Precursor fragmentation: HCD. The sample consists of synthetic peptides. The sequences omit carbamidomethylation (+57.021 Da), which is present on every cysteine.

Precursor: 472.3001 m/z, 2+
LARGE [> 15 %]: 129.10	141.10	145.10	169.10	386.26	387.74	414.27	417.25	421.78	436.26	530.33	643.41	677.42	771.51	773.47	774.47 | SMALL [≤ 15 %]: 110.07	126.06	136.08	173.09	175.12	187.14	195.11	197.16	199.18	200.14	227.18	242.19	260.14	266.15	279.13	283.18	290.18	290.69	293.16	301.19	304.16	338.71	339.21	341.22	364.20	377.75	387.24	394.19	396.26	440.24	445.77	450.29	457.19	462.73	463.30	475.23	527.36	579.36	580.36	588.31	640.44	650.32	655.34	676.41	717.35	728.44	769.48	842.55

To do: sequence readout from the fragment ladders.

For precursor m/z 472.3001 and charge 2+: neutral mass 942.586 Da.

Starting from water plus a proton (19.018), the y series reads from the C-terminus:
y1 175.12: +156.10 = R
y2 304.16: +129.04 = E
y3 417.25: +113.09 = L/I
y4 530.33: +113.08 = L/I
y5 643.41: +113.08 = L/I
y6 771.51: +128.10 = K
y7 842.55: +71.04 = A
Step from the last y ion to MH+: 101.04 = T

b series (read from the N-terminus; start 1.007, a proton):
b2 173.09: +172.08 = a gap that fits A + T (order open)
b3 301.19: +128.10 = K
b4 414.27: +113.08 = L/I
b5 527.36: +113.09 = L/I
b6 640.44: +113.08 = L/I
b7 769.48: +129.04 = E
Step from the last b ion to MH+ less water: 156.10 = R

Peptide matched to the spectrum: TAKLILER, computed mass 942.586 Da. The ladders do not distinguish L from I.

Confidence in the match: 0.99
Fragment matches: y1 = 175.12, y2 = 304.16, y3 = 417.25, y4 = 530.33, y5 = 643.41, y6 = 771.51, y6++ = 386.26, y7 = 842.55, y7++ = 421.78, b2 = 173.09, b3 = 301.19, b4 = 414.27, b5 = 527.36, b6 = 640.44, b7 = 769.48, y6-NH3++ = 377.75, b3-H2O = 283.18, b4-H2O = 396.26, a2 = 145.10, precursor-H2O++ = 463.30, internal LI-CO = 199.18, internal AK = 200.14, internal LI = 227.18, internal KL = 242.19
Probably co-isolated: APPPPPPLR/2 at m/z 471.28, with b2 = 169.10, b3 = 266.15, y5 = 579.36, y6 = 676.41, y7 = 773.47